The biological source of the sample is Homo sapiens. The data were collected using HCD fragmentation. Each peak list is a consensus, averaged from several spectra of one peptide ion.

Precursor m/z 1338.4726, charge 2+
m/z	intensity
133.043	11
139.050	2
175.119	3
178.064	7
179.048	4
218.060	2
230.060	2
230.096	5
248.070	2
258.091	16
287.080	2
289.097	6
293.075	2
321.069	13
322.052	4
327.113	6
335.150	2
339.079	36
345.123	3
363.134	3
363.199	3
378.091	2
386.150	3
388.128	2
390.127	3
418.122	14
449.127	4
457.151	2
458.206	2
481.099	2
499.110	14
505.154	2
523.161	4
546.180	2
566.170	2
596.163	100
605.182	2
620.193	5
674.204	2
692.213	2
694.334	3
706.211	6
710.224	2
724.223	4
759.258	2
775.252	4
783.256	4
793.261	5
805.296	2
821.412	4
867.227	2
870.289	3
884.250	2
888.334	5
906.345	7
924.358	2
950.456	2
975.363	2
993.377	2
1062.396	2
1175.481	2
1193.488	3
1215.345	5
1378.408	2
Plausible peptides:
  TGSC[Carbamidomethyl]C[Carbamidomethyl]GSTLSSLSYGGGC[Carbamidomethyl]C[Carbamidomethyl]QPC[Carbamidomethyl]C[Carbamidomethyl]C[Carbamidomethyl] (0.90)
Mods: carbamidomethylation on C4, carbamidomethylation on C5, carbamidomethylation on C18, carbamidomethylation on C19, carbamidomethylation on C22, carbamidomethylation on C23 and carbamidomethylation on C24
Molecular formula: C99H158N32O41S7
Intensity explained: 74%
Bonds covered: 11 of 23
Order not fixed by the main ion series: T1-C5, G6-S7, T8-L9, S10-S13, G15-C18
Ions assigned: 596.16 = y4, 339.08 = y2, 258.09 = PC[Carbamidomethyl] internal, 418.12 = PC[Carbamidomethyl]C[Carbamidomethyl] internal, 499.11 = y3, 321.07 = y2-H2O, 133.04 = imm. C(cam), 906.35 = b9-H2O, 289.10 = C[Carbamidomethyl]Q internal, 1215.35 = y10, 230.10 = PC[Carbamidomethyl]-CO internal, 793.26 = b8-H2O, 179.05 = y1, 724.22 = y5, 449.13 = C[Carbamidomethyl]C[Carbamidomethyl]Q internal, 1193.49 = b12-H2O, 386.15 = C[Carbamidomethyl]QP internal, 546.18 = C[Carbamidomethyl]C[Carbamidomethyl]QP internal, 388.13 = b4-H2O, 993.38 = b10-H2O, 710.22 = b7, 481.10 = y3-H2O, 1378.41 = y11, 378.09 = C[Carbamidomethyl]C[Carbamidomethyl]G internal, 230.06 = SC[Carbamidomethyl]-H2O internal, 605.18 = b6-H2O, 884.25 = y6, 566.17 = b5, 924.36 = b9, 867.23 = y6-NH3, 692.21 = b7-H2O, 248.07 = SC[Carbamidomethyl] internal, 218.06 = C[Carbamidomethyl]G internal